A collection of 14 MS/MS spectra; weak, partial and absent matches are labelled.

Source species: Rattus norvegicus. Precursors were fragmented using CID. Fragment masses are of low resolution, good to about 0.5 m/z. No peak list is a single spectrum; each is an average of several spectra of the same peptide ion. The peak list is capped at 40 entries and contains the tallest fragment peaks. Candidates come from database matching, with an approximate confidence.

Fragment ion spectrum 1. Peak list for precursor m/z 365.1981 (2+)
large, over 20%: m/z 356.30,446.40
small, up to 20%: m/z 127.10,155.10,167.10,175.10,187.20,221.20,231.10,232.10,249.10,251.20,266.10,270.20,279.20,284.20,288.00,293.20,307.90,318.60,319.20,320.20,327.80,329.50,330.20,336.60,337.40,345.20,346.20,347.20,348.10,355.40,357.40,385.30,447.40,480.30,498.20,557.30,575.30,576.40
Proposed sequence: GPETLGR
Reliability: 99%
Peak assignments: {"precursor-H2O^2": 356.30, "y4": 446.40, "y5": 575.30, "y2": 232.10, "b3": 284.20, "y3": 345.20, "b2": 155.10, "b5-H2O": 480.30, "b5": 498.20, "y6^2": 336.60, "b4": 385.30, "y5-H2O": 557.30, "a2": 127.10, "b3-H2O": 266.10, "y5-H2O^2": 279.20, "y4 13C": 447.40, "y5 13C": 576.40}

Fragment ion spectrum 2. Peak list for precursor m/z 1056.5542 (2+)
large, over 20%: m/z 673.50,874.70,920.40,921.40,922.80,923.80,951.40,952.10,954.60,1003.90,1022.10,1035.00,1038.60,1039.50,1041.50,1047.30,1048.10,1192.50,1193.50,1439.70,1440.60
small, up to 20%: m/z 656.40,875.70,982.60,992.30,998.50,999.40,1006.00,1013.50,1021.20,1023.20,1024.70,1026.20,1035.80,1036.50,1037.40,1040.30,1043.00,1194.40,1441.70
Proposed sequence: LPGPPPNPPPIDPASLEEFK
Reliability: 90%
Peak assignments: {"y8": 920.40, "y13": 1439.70, "b12": 1192.50, "y18^2": 951.40, "y13 13C": 1440.60, "y8 13C": 921.40, "b12 13C": 1193.50, "y16^2": 874.70, "precursor-H2O^2": 1047.30, "b7": 673.50, "b7-NH3": 656.40}

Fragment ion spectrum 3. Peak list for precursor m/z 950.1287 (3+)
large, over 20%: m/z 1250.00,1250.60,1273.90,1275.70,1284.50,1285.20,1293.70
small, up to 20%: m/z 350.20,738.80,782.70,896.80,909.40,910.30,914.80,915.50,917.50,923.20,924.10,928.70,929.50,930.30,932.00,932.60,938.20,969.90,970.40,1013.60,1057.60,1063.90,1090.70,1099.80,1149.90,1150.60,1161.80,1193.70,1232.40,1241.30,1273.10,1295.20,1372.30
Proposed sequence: LFDQFFGEHLLESDLFSTATSLSPF
Reliability: 99%
Peak assignments: {"b23^2": 1293.70, "b22^2": 1250.60, "b23-H2O^2": 1284.50, "b22-H2O^2": 1241.30, "b15^2": 896.80, "y9": 910.30, "b20^2": 1149.90, "y20^2 or b19^2": 1099.80, "b12^2": 738.80, "b21^2": 1193.70, "b16^2": 969.90, "y10": 1057.60, "b18^2": 1063.90, "b17^2": 1013.60, "y3": 350.20, "b13^2": 782.70}

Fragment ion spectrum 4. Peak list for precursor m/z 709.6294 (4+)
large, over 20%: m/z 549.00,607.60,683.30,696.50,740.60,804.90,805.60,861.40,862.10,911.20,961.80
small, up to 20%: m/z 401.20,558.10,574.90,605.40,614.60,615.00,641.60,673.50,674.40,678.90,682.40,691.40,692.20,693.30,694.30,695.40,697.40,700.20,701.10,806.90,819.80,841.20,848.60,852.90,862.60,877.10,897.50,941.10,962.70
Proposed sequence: KSGQPTTTLTVLENQIEEISTRPHR
Reliability: 90%
Peak assignments: {"y14^2": 861.40, "y13^2": 804.90, "y16^2": 961.80, "y12^2": 740.60, "b7-NH3 or y11^2": 683.30, "y15^2": 911.20, "b12^2": 614.60, "b7-H2O": 682.40, "b11^2": 558.10, "b13^2": 678.90, "y16^3": 641.60, "b4": 401.20, "y14^3": 574.90, "b7": 700.20}

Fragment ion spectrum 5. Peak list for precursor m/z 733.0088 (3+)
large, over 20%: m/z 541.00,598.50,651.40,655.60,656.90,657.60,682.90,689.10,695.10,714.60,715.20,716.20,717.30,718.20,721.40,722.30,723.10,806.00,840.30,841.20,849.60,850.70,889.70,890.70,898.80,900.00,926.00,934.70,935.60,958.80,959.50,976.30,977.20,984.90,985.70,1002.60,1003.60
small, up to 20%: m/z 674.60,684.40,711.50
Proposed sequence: LDTSLDPYPDTNYLAPC(+57.02)NK
Reliability: 90%
Peak assignments: {"y10^2": 598.50, "y16^2": 934.70, "y17^2": 984.90, "b9": 1002.60, "b9 13C": 1003.60, "b15^2": 840.30, "y9^2": 541.00, "y6-H2O": 684.40}

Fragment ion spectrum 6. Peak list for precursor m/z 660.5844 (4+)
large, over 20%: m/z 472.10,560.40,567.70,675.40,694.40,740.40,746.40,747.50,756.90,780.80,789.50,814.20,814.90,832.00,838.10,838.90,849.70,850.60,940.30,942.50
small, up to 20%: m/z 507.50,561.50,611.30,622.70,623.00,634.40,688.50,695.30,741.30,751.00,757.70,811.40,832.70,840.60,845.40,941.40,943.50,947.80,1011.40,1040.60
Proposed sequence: KGDAPAAEAEAKEKDDAPVADGVEKK
Reliability: 99%
Peak assignments: {"y25^3": 838.10, "b17^2": 849.70, "y7": 746.40, "y5": 560.40, "b8": 740.40, "y9": 942.50, "b16^2": 814.20, "y6": 675.40, "y7 13C": 747.50, "b10": 940.30, "y15^2": 814.90, "y10^2": 507.50, "y8": 845.40, "b9": 811.40, "b8 13C": 741.30, "b7": 611.30, "y5 13C": 561.50, "y9 13C": 943.50, "y14^2": 751.00, "b17-H2O^2": 840.60, "b10 13C": 941.40, "b11": 1011.40, "b21^2": 1040.60, "b19^2": 947.80}

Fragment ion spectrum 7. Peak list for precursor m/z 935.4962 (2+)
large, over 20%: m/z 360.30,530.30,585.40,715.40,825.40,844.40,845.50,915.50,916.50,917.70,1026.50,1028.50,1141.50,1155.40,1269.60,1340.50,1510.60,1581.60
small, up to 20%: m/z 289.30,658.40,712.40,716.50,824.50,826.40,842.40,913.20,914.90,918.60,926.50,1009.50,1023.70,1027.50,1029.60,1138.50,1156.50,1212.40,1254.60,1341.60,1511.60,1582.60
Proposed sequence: MAGNLELLLAEGQGLAGGR
Reliability: 99%
Peak assignments: {"y10": 915.50, "y8": 715.40, "y9": 844.40, "y11": 1028.50, "b11": 1155.40, "y6": 530.30, "b16": 1581.60, "b15": 1510.60, "y10 13C": 916.50, "b8-NH3": 825.40, "b13": 1340.50, "b10": 1026.50, "y12": 1141.50, "y4": 360.30, "y9 13C": 845.50, "y13": 1254.60, "y7": 658.40, "b11-NH3": 1138.50, "y11 13C": 1029.60, "b10-NH3": 1009.50, "y8 13C": 716.50, "b16 13C": 1582.60, "b15 13C": 1511.60, "precursor-H2O^2": 926.50, "b11 13C": 1156.50, "b8": 842.40, "b13 13C": 1341.60, "b12": 1212.40, "b10 13C": 1027.50, "b7-NH3": 712.40, "b8-H2O": 824.50, "b8-NH3 13C": 826.40, "y3": 289.30}

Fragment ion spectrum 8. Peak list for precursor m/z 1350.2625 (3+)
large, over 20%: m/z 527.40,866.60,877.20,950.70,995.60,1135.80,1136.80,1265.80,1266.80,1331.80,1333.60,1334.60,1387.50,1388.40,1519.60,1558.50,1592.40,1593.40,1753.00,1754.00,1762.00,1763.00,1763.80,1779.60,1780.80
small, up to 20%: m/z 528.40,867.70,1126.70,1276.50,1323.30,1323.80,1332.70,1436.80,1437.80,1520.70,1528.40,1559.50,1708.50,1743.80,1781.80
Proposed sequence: IDEFESNVNEVKDPYPSADFPGDDEEDEPEIPASPR
Reliability: 90%
Peak assignments: {"y21^2": 1135.80, "b31^2": 1762.00, "y5": 527.40, "y23^2": 1265.80, "y25^2": 1387.50, "y16": 1753.00, "y8": 866.60, "y16 13C": 1754.00, "y17^2": 950.70, "b28^2": 1592.40, "y16^2": 877.20, "y28^2": 1558.50, "b13": 1519.60, "y9": 995.60, "b13 13C": 1520.70, "y24^2": 1323.30, "b11": 1276.50, "y8 13C": 867.70, "y26^2": 1436.80, "y5 13C": 528.40, "y21-H2O^2": 1126.70, "y31^2": 1708.50}

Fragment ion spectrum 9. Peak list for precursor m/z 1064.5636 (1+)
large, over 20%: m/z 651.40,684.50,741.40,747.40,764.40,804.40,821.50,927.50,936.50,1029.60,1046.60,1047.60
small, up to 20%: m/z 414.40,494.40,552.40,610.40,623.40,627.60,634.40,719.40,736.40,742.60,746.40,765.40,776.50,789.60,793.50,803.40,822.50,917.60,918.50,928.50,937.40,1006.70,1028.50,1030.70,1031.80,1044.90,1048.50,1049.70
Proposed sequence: HWGGNVLGPK
Reliability: 99%
Peak assignments: {"precursor-H2O": 1046.60, "b7": 764.40, "y8": 741.40, "b8": 821.50, "y9": 927.50, "b6": 651.40, "b8-NH3": 804.40, "y7": 684.50, "a7": 736.40, "b8-H2O": 803.40, "b7-H2O": 746.40, "b7 13C": 765.40, "a6": 623.40, "y9 13C": 928.50, "y8 13C": 742.60, "b8 13C": 822.50, "a8": 793.50}

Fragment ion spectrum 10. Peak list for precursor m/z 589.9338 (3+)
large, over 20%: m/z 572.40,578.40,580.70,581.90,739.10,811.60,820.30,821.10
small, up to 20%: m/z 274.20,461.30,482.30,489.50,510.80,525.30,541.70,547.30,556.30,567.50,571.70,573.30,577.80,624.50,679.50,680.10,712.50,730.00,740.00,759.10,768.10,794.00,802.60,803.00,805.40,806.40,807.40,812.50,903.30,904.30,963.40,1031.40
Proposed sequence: KYTQSYSNCHGQHSK
Reliability: 99%
Peak assignments: {"y10^2": 580.70, "y14^2": 820.30, "b14^2": 811.60, "y13^2": 739.10, "y10-H2O^2": 571.70, "b13^2": 768.10, "y13-H2O^2": 730.00, "b14-H2O^2": 802.60, "y14^3": 547.30, "y5": 556.30, "y11^2": 624.50, "b2-H2O": 274.20, "y4-NH3": 482.30}

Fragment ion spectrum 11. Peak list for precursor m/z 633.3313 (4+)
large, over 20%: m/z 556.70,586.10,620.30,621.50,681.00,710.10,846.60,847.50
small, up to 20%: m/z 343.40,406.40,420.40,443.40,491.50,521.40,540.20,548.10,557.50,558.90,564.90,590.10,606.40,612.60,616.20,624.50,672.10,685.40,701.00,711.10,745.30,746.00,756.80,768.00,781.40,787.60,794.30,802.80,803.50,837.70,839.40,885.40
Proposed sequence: NGPLKDTLSDAFTGLDPLGDKEVK
Reliability: 90%
Peak assignments: {"y13^2": 710.10, "y11^2": 586.10, "y16^2": 846.60, "b11^2": 556.70, "b13^2": 681.00, "y16^3": 564.90, "b10^2": 521.40, "y8^2": 443.40, "y14^2": 745.30, "b8": 839.40, "y15^2": 802.80, "y8": 885.40, "b8^2": 420.40}

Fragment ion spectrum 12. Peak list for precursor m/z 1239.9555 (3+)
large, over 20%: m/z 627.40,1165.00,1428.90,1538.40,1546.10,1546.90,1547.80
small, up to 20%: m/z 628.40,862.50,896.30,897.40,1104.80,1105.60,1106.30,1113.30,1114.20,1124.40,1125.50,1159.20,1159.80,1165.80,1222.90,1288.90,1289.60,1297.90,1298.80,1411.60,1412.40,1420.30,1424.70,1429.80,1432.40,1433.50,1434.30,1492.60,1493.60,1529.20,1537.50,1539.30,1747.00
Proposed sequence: ILPSVSHKPFASIDQGHINHNWDEVGPDPNQLR
Reliability: 60%
Peak assignments: {"y5": 627.40, "y31^3": 1165.00, "b28^2": 1546.10, "y25^2": 1428.90, "b28-H2O^2 or b28-NH3^2": 1537.50, "y5 13C": 628.40, "b14 or y26^2": 1492.60, "y10": 1124.40, "y19-H2O^2 or y19-NH3^2": 1104.80, "y8": 896.30, "b25^2": 1411.60, "b8": 862.50, "y10 13C": 1125.50, "y19^2": 1113.30, "y8 13C": 897.40}

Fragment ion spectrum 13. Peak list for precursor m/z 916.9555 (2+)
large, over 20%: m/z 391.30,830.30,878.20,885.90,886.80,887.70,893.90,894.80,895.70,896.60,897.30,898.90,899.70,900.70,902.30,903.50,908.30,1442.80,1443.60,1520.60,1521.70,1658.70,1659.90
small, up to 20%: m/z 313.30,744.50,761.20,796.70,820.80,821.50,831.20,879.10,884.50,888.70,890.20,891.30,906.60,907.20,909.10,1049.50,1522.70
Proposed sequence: GVRPVFQFGTHSESER
Reliability: 90%
Peak assignments: {"precursor-H2O^2": 908.30, "y13": 1520.60, "y13 13C": 1521.70, "y8": 902.30, "b15": 1658.70, "y3": 391.30, "y9": 1049.50, "b3": 313.30}

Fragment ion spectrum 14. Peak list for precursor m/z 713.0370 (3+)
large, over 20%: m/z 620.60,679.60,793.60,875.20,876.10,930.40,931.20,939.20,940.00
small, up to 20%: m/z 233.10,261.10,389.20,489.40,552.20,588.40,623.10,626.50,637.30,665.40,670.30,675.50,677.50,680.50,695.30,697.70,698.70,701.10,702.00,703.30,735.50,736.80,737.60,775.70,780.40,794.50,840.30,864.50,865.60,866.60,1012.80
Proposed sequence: LFQYIDLHQDEFVQTLK
Reliability: 99%
Peak assignments: {"y15^2": 939.20, "y14^2": 875.20, "y11^2": 679.60, "y13^2": 793.60, "y12^2": 736.80, "y15^3": 626.50, "y10^2": 623.10, "b11^2": 702.00, "y16^2": 1012.80, "y6": 735.50, "b6": 780.40, "b2": 261.10, "y16^3": 675.50, "b5": 665.40, "a2": 233.10, "b4": 552.20, "b3": 389.20, "y5": 588.40, "b12^2": 775.70, "y7": 864.50, "y4": 489.40}